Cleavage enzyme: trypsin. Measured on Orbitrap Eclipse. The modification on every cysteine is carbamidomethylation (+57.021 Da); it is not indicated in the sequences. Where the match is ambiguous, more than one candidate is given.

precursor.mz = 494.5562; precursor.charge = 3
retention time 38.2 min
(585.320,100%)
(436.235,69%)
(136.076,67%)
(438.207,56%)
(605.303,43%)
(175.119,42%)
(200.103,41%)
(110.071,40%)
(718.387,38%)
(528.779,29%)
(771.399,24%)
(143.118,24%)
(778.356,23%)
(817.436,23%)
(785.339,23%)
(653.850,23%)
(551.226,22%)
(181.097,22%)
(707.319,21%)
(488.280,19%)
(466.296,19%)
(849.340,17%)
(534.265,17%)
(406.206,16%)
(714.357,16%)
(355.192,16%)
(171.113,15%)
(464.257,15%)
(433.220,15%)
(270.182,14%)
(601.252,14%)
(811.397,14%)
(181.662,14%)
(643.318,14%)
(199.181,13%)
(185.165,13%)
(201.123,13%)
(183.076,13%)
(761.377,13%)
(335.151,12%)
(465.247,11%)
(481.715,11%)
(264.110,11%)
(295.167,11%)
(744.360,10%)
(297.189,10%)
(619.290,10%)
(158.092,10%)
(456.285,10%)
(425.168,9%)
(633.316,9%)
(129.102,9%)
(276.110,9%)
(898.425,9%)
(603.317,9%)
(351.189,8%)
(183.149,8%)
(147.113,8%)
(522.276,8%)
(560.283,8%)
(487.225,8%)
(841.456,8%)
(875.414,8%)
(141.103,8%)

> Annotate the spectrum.
175.12 → y1 +R
335.15 → y2 +C
601.25 → y4 +HE
849.34 → y6 +TM[Oxidation]
425.17 → y6^2
481.72 → y7^2 +I
633.32 → b5
158.09 → y1-17
785.34 → y6-64
898.43 → y7-64
110.07 → imm(H)
136.08 → imm(Y)

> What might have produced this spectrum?
YQEVITM[Oxidation]HECR, probability 99%

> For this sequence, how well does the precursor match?
Theoretical m/z 494.5552; mass error +1.9 ppm.

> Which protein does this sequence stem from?
VWA domain-containing protein (Rv2425c, P71923), residues 455 to 465.

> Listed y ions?
y1, y2, y4, y6 and y7.